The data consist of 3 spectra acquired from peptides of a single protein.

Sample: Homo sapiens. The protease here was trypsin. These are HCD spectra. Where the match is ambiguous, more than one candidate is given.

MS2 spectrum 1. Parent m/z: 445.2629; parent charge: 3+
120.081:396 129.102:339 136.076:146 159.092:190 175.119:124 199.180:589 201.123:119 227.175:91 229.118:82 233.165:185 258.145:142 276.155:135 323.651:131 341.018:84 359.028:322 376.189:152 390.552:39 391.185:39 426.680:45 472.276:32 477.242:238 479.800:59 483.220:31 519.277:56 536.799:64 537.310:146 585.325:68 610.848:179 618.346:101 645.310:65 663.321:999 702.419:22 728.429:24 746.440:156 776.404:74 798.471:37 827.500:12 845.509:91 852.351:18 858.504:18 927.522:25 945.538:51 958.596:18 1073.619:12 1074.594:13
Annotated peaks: 120.081 [Imm-F]; 129.102 [y1-H2O+]; 233.165 [a2+]; 610.848 [y10++]; 746.440 [y6+]; 376.189 [b3+]; 537.310 [y9++]; 258.145 [y2-H2O+]; 276.155 [y2+]; 618.346 [y5+]; 845.509 [y7+]; 479.800 [y8++]; 519.277 [y4+]; 391.185 [y3+]; 798.471 [b7-NH3+]; 728.429 [y6-H2O+]; 958.596 [y8+]; 1073.619 [y9+]; 827.500 [y7-H2O+]
Matches: {"LFDLVKVKDEK": "very strong"}

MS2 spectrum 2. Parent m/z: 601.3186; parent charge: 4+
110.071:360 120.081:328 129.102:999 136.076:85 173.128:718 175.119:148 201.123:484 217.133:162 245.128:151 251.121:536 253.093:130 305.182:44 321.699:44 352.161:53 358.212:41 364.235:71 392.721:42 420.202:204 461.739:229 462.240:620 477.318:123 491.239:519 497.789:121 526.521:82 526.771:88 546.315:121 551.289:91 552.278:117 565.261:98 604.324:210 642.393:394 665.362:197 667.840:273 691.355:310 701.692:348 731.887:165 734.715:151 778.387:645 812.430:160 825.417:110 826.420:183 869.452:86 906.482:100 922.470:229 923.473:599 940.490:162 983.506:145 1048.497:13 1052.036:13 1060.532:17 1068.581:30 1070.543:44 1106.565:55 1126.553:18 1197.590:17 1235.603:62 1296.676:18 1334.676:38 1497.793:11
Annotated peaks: 173.128 [a2+]; 778.387 [y7+]; 491.239 [y4+]; 201.123 [b2+]; 110.071 [Imm-H]; 701.692 [y18+++]; 120.081 [Imm-F]; 691.355 [y6+]; 667.840 [y12++]; 922.470 [b8-H2O+]; 461.739 [b8-H2O++]; 604.324 [y5+]; 420.202 [y3+]; 665.362 [b6+]; 731.887 [y13++]; 940.490 [b8+]; 812.430 [b7+]; 734.715 [y19+++]; 175.119 [y1+]; 983.506 [y17++]; 253.093 [internal HD]; 552.278 [b5+]; 906.482 [y8+]; 551.289 [y19++++]; 526.771 [y18++++ isotope]; 869.452 [y15++]; 526.521 [y18++++]; 1235.603 [y11+]; 1106.565 [y10+]; 352.161 [internal VHD]; 1334.676 [y12+]; 1068.581 [b9+]; 1052.036 [y18++]
Matches: {"SLVHDLFQKVEEAKSSLAMNR": "very strong"}

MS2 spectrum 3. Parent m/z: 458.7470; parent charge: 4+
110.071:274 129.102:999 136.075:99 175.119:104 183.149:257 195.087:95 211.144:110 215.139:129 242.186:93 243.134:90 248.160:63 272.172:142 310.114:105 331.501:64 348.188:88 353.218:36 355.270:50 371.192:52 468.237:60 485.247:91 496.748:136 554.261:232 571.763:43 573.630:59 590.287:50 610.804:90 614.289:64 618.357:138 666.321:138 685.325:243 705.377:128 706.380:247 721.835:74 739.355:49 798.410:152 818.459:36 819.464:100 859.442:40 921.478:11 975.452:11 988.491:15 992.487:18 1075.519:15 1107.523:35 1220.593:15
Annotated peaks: 129.102 [y1-H2O+]; 110.071 [Imm-H]; 685.325 [y6+]; 554.261 [y10++]; 798.410 [y7+]; 666.321 [y12-NH3++]; 496.748 [y9++]; 310.114 [internal DGH]; 242.186 [b2+]; 485.247 [y4+]; 610.804 [y11++]; 348.188 [y3+]; 614.289 [y5+]; 331.501 [y9+++]; 468.237 [y8++]; 573.630 [y15+++]; 371.192 [internal LEQ]; 355.270 [b3+]; 739.355 [y13++]; 1107.523 [y10+]; 992.487 [y9+]; 1220.593 [y11+]
Matches: {"LKLEQIDGHIAEHNSK": "very strong"}

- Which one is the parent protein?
  Structural maintenance of chromosomes protein 4 (SMC4, Q9NTJ3).

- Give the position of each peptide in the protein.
  SLVHDLFQKVEEAKSSLAMNR (574-594), LFDLVKVKDEK (693-703), LKLEQIDGHIAEHNSK (1016-1031).

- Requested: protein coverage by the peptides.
  Sequence coverage is 4% (48 of 1288 residues).